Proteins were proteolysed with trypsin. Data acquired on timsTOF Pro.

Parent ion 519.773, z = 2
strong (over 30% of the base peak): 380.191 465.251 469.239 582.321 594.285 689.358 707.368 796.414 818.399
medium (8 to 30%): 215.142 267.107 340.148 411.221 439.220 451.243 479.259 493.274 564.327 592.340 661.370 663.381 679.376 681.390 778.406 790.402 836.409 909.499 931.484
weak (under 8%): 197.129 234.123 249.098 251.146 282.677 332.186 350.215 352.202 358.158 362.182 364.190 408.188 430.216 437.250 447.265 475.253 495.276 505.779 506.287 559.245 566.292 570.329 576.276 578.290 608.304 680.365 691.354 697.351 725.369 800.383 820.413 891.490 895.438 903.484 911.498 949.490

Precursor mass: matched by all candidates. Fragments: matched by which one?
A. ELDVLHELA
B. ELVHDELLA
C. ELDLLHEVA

Answer: A
Matches (b and y ions) = 10 for A, 8 for B and 6 for C.

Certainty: near certain
Peaks accounted for: 796.414 y7, 818.399 b7-H2O, 707.368 b6, 380.191 internal-LHE, 582.321 y5, 689.358 b6-H2O, 469.239 y4, 479.259 internal-VLHE, 931.484 b8-H2O, 681.390 y6, 340.148 b3-H2O, 679.376 a6, 493.274 internal-LHEL, 778.406 y7-H2O, 836.409 b7, 439.220 b4-H2O, 663.381 y6-H2O, 267.107 internal-HE, 909.499 y8, 362.182 internal-LHE-H2O, 350.215 internal-VLH, 949.490 b8, 249.098 internal-HE-H2O, 358.158 b3, 891.490 y8-H2O, 475.253 b8++